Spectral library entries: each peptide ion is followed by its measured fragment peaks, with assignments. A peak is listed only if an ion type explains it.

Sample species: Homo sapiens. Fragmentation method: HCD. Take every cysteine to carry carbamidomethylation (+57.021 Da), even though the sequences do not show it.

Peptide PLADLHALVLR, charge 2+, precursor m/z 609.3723
> (175.119, 20) (y1)
> (183.149, 93) (a2)
> (211.144, 62) (b2)
> (282.182, 12) (b3)
> (354.728, 10) (y6^2+)
> (387.275, 10) (y3)
> (397.209, 63) (b4)
> (411.270, 11) (y7^2+)
> (437.216, 12) (internal ADLH)
> (500.353, 13) (y4)
> (504.307, 66) (y9^2+)
> (560.846, 37) (y10^2+)
> (571.392, 82) (y5)
> (708.451, 98) (y6)
> (821.533, 78) (y7)
> (936.567, 53) (y8)
> (1007.596, 100) (y9)
ID confidence: 0.99